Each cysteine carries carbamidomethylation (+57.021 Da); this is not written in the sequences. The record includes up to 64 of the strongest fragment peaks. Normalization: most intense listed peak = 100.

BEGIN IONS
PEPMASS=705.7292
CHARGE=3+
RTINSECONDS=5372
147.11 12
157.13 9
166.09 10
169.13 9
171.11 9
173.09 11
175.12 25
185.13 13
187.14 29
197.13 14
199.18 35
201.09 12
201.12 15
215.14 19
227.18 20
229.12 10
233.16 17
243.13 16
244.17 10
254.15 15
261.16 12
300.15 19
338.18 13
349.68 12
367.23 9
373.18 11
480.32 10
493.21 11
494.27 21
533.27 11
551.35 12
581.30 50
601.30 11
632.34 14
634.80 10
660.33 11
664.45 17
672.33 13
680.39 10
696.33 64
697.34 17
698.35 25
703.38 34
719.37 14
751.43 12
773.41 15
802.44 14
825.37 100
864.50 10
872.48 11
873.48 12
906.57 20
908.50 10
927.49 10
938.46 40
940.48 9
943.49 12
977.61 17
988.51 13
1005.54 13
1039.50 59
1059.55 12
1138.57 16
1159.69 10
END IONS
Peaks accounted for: 157.13 internal LA-CO | 169.13 internal PV-CO | 171.11 internal LG | 173.09 internal EA-CO | 175.12 y_1 | 185.13 internal LA | 187.14 internal TL-CO | 197.13 internal PV | 199.18 a_2 | 201.09 internal EA | 201.12 internal VT | 215.14 internal TL | 227.18 b_2 | 243.13 internal IE | 254.15 internal GPV | 300.15 internal EAV | 338.18 y_2 | 367.23 internal LGPV | 480.32 b_5 | 494.27 y_4 | 581.30 y_5 | 696.33 y_6 | 825.37 y_7 | 906.57 b_9 | 938.46 y_8 | 1039.50 y_9 | 1138.57 y_10
Possible identities: {"LLGPVLAIEAVTLEDSGVYR": "very strong"}
Calculated monoisotopic mass: 2114.1623 Da; Matched intensity: 58%; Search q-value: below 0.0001; Measured neutral mass: 2114.166 Da

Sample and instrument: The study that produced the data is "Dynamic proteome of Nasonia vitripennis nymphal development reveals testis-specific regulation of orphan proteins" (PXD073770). Sample source (organism): Nasonia vitripennis. The sample was digested using trypsin. Tandem mass spectra were obtained on Q Exactive HF.